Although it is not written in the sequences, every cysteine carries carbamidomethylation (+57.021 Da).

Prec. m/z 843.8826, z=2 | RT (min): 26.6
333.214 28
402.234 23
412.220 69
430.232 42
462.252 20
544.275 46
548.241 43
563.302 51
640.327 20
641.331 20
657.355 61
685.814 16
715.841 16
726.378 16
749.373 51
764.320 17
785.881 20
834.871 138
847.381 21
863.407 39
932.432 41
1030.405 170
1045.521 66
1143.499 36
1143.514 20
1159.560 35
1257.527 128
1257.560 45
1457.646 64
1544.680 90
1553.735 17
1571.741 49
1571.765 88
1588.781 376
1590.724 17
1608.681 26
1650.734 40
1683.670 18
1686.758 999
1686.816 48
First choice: AASSLNLS[+79.9663]NGETESVK [confident]
Modifications: phosphorylation on S8; Chemical formula: C65H112N19O31P; Monoisotopic mass: 1685.7509 Da; Error: -0.2 ppm; Intensity explained: 72%; Protein: Mitogen-activated protein kinase kinase kinase kinase 4 (MAP4K4, O95819); Location: 798-813; Residues the ladder does not order: G10-E11, S14-K16
Peak labels:
m/z 1686.758: prec
m/z 1030.405: y9
m/z 834.871: prec-H2O(2+)
m/z 1257.527: y11
m/z 1544.680: y14
m/z 412.220: b5-H2O
m/z 1045.521: y10-H3PO4
m/z 1457.646: y13
m/z 657.355: b7
m/z 563.302: y5
m/z 749.373: y7
m/z 544.275: b6
m/z 430.232: b5
m/z 932.432: y9-H3PO4
m/z 863.407: y8
m/z 1143.499: y10
m/z 1159.560: y11-H3PO4
m/z 333.214: y3
m/z 402.234: a5
m/z 462.252: y4
m/z 640.327: b7-NH3
m/z 764.320: y14-NH3(2+)
m/z 726.378: b8-H3PO4
m/z 685.814: y12(2+)

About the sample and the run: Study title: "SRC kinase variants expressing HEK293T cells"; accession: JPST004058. Sample: Homo sapiens. Experimental condition: strain: HEK293T; material: cell lysate; extract: TiO2 phosphopeptide enrichment. Digestion of the proteins employed trypsin.